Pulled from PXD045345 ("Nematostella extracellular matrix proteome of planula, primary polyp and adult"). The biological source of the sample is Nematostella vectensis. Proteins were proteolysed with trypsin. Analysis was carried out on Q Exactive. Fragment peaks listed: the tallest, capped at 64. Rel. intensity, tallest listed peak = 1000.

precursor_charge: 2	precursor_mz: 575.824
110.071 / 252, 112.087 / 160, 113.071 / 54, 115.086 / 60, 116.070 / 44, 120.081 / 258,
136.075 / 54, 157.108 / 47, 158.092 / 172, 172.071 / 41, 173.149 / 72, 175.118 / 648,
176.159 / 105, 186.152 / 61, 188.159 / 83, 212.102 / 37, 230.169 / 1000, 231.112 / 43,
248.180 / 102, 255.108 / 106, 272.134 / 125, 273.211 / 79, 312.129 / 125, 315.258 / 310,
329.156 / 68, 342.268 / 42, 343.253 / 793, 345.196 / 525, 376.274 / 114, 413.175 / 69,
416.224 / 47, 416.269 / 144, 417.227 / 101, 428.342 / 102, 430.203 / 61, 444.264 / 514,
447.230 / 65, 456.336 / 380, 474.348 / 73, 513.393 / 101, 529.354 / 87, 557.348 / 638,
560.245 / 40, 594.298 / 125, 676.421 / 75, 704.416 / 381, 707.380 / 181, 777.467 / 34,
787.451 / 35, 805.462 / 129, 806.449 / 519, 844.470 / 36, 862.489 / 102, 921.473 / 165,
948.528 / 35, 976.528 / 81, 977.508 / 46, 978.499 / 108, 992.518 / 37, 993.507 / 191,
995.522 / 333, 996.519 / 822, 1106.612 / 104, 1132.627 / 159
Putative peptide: [TMT6plex]-DVIFTGNR
P(correct): 99%
Formula: C48[13C]4H84N13[15N]O15 | Calculated mass: 1149.6345 Da | Share of listed intensity explained: 54% | Measured neutral mass: 1149.633 Da | Residues whose order the peaks leave open: none
Annotation:
immonium R-17 112.087
immonium F 120.081
y1-18 157.108
y1-17 158.092
int. GN 172.071
y1 175.118
tag ion 230.169
y2-17 272.134
y3-17 329.156
b1 345.196
a2 416.269
y4-17 430.203
b2 444.264
y4 447.230
a3 529.354
b3 557.348
y5 594.298
a4 676.421
b4 704.416
y6 707.380
a5 777.467
b5-18 787.451
b5 805.462
y7 806.449
b6-18 844.470
b6 862.489
a7 948.528
b7 976.528